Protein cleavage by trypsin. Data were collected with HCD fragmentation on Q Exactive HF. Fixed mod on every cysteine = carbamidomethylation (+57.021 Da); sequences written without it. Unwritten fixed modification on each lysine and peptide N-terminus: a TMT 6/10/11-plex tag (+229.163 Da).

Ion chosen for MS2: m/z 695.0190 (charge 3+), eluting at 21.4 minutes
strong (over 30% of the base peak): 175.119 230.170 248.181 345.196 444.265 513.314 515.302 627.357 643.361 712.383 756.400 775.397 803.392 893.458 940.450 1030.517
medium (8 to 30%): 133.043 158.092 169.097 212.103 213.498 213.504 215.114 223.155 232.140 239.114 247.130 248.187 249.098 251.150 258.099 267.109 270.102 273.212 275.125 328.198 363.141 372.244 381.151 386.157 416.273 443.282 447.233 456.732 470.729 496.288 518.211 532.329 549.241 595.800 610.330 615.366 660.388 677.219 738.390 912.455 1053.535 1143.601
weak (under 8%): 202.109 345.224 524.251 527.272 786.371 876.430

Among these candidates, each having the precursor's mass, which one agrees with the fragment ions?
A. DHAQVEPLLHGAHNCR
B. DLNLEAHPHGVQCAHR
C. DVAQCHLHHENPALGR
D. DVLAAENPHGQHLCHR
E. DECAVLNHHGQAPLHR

Candidate C, DVAQCHLHHENPALGR. Matches (b and y ions) = 2 for A, 2 for B, 20 for C, 3 for D and 2 for E.

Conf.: secure, 99%
Matched peaks: 133.043 [C(cam) immonium] | 158.092 [y1-NH3+] | 169.097 [internal PA] | 175.119 [y1+] | 212.103 [internal NP] | 215.114 [y2-NH3+] | 223.155 [internal HL-CO] | 230.170 [whole tag] | 232.140 [y2+] | 239.114 [internal HE-CO] | 247.130 [internal HH-CO] | 249.098 [internal HE-H2O] | 251.150 [internal HL] | 267.109 [internal HE] | 275.125 [internal HH] | 328.198 [y3-NH3+] | 345.196 [b1+] | 345.224 [y3+] | 363.141 [internal HEN-H2O] | 381.151 [internal HEN] | 416.273 [a2+] | 444.265 [b2+] | 447.233 [y8++] | 470.729 [b6++] | 496.288 [y5-NH3+] | 513.314 [y5+] | 515.302 [b3+] | 518.211 [internal HHEN] | 527.272 [b7++] | 595.800 [b8++] | 610.330 [y6-NH3+] | 615.366 [a4+] | 627.357 [y6+] | 643.361 [b4+] | 738.390 [y7-H2O+] | 756.400 [y7+] | 775.397 [a5+] | 786.371 [b5-NH3+] | 803.392 [b5+] | 876.430 [y8-NH3+] | 893.458 [y8+] | 912.455 [a6+] | 940.450 [b6+] | 1030.517 [y9+] | 1053.535 [b7+] | 1143.601 [y10+]